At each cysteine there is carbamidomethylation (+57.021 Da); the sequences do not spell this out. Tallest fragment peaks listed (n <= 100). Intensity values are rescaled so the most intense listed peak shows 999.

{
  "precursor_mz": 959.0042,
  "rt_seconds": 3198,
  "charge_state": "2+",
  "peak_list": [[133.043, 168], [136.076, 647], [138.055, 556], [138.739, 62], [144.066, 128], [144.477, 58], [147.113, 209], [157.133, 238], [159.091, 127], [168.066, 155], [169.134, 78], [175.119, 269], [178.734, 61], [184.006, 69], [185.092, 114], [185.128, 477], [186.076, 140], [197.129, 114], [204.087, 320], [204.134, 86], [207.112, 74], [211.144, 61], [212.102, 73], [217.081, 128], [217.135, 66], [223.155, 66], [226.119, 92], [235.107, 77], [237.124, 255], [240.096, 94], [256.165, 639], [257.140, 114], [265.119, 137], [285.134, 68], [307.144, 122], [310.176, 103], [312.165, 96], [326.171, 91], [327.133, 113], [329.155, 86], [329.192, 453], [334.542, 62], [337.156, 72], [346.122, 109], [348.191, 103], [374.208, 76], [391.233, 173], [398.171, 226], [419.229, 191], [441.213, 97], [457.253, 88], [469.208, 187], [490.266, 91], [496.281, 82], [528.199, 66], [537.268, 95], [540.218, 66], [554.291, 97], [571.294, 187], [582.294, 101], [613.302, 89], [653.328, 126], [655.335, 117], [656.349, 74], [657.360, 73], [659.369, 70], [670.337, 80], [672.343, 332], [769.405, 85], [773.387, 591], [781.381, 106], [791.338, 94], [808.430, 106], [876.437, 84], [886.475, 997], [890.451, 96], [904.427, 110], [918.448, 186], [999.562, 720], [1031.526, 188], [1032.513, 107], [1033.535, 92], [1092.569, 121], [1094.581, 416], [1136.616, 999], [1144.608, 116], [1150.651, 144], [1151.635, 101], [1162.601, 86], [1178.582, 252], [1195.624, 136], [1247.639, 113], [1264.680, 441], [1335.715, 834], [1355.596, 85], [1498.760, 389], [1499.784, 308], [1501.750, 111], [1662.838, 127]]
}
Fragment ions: 175.119: y1, 329.192: y3, 457.253: y4, 571.294: y5, 672.343: y6, 773.387: y7, 886.475: y8, 999.562: y9, 1136.616: y10, 1264.680: y11, 1335.715: y12, 1498.760: y13, 185.128: b2, 256.165: b3, 419.229: b4, 582.294: b5, 653.328: b6, 781.381: b7, 918.448: b8, 1031.526: b9, 1144.608: b10, 312.165: y3-NH3, 1247.639: y11-NH3, 157.133: a2, 391.233: a4, 890.451: a8, 207.112: internal AY-CO, 226.119: internal QP, 235.107: internal AY, 327.133: internal YY, 348.191: internal LAY, 398.171: internal AYY, 469.208: internal AYYA, 136.076: imm Y
First choice: ALAYYAQHLLTTNQPGR 99%
Modified residues: none; Chemical formula: C86H133N25O25; Matched intensity: 57%; Bonds covered: 14 of 16; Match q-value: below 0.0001; Observed mass: 1915.994 Da; Residues the ladder does not order: A1-L2, P15-G16

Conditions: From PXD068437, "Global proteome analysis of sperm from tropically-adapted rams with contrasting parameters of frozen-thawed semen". Derived from Ovis aries. Recorded for this sample: strain: hair sheep. The peptides result from digestion with trypsin. What were the spectra measured on? Q Exactive Plus.